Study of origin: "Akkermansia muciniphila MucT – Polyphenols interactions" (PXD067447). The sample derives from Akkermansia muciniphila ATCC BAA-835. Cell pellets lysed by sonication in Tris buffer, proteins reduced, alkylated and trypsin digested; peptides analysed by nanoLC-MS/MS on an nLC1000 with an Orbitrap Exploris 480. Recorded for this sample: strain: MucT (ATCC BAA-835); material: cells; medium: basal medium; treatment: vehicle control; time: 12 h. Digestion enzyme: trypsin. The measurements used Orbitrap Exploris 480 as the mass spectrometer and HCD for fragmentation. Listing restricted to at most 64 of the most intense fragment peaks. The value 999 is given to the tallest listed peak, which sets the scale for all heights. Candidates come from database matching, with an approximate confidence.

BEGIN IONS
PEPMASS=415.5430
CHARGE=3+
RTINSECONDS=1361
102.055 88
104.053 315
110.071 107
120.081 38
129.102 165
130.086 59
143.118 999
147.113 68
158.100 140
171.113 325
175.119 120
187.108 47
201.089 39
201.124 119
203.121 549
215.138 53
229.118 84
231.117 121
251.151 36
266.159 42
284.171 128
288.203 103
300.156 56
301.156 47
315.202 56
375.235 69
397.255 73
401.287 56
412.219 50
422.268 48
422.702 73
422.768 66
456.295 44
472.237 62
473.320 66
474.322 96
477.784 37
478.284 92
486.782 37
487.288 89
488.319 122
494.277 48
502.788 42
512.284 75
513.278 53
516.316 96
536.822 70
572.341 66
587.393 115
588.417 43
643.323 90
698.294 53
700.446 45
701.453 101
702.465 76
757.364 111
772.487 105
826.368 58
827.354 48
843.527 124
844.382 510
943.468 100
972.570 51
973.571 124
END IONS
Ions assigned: y1 147.113, y2 284.171, y3 397.255, y4 512.284, y5 643.323, y6 757.364, y7²⁺ 422.702, y8 943.468, y8²⁺ 472.237, b2 171.113, y1-H2O 129.102, y1-NH3 130.086, y2-H2O 266.159, y4-H2O 494.277, a2 143.118, internal VS 187.108, internal DL-CO 201.124, internal MV-CO 203.121, internal DL 229.118, internal MV 231.117, internal LH 251.151, immonium M 104.053, immonium H 110.071
Candidates: {"GLMVSNMDLHK": 0.99}
Modifications: none | Formula: C52H89N15O16S2 | Calculated monoisotopic mass: 1243.6053 Da | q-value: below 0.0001 | Protein match: N-acetylmuramoyl-L-alanine amidase (Amuc_0664, B2UPW6) | Residues: 100-110 | Protein's organism: Akkermansia muciniphila | Order not shown by the fragments: G1-L2